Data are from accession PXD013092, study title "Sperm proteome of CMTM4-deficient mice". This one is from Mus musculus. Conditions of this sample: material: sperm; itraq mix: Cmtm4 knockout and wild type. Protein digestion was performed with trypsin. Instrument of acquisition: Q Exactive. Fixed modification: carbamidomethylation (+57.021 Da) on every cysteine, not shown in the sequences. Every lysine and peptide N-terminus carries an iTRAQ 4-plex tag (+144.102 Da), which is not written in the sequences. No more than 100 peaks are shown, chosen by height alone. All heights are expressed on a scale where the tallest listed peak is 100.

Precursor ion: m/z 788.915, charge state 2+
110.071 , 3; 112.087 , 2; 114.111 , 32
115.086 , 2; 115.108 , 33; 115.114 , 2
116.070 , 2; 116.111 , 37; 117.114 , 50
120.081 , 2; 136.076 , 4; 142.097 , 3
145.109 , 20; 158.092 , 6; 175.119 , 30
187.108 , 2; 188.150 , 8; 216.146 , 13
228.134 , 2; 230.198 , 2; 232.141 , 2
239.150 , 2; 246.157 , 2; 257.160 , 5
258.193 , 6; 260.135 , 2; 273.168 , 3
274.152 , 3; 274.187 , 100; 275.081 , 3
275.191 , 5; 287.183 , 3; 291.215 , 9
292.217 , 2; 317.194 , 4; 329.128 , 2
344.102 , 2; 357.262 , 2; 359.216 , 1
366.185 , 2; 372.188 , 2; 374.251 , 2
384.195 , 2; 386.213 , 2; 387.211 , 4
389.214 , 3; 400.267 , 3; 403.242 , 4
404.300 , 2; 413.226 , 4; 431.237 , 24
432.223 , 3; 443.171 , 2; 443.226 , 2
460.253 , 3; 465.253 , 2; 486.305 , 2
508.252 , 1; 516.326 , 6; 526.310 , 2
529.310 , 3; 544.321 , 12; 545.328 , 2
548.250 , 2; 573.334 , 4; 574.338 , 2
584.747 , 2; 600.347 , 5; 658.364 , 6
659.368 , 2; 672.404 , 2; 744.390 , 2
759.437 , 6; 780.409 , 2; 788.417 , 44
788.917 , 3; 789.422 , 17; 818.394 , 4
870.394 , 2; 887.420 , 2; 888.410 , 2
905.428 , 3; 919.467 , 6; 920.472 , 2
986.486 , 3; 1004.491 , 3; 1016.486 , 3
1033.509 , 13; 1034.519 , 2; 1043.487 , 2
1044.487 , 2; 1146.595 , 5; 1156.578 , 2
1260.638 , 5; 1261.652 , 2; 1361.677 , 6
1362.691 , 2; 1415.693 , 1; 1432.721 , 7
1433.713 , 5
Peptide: ATNLNCSVIADVR
Estimated confidence: 0.99
Modified residues: only the fixed ones
Chemical formula: C62[13C]3H113N20[15N]O22S
Calculated mass: 1575.8161 Da
Matched intensity: 74%
Backbone bonds with an ion: 12 of 12
Stretches of unproven order: none
Matched peaks: 175.119 (y(1)), 274.187 (y(2)), 389.214 (y(3)), 460.253 (y(4)), 573.334 (y(5)), 672.404 (y(6)), 759.437 (y(7)), 919.467 (y(8)), 1033.509 (y(9)), 1146.595 (y(10)), 1260.638 (y(11)), 1361.677 (y(12)), 216.146 (b(1)), 317.194 (b(2)), 431.237 (b(3)), 544.321 (b(4)), 658.364 (b(5)), 818.394 (b(6)), 905.428 (b(7)), 1004.491 (b(8)), 158.092 (y(1)-NH3), 257.160 (y(2)-NH3), 372.188 (y(3)-NH3), 443.226 (y(4)-NH3), 1016.486 (y(9)-NH3), 508.252 (y(9)-H2O++), 413.226 (b(3)-H2O), 526.310 (b(4)-H2O), 887.420 (b(7)-H2O), 986.486 (b(8)-H2O), 188.150 (a(1)), 403.242 (a(3)), 516.326 (a(4)), 780.409 (prec-NH3++), 788.917 (prec++), 187.108 (int(SV)), 228.134 (int(NL)), 275.081 (int(NC)), 112.087 (imm(R-NH3)), 145.109 (cleaved tag), 114.111 (reporter), 115.108 (reporter), 115.114 (reporter), 116.111 (reporter), 117.114 (reporter), 275.191 (y(2) iso1), 545.328 (b(4) iso1), 574.338 (y(5) iso1), 659.368 (b(5) iso1), 920.472 (y(8) iso1), 1034.519 (y(9) iso1), 1261.652 (y(11) iso1), 1362.691 (y(12) iso1)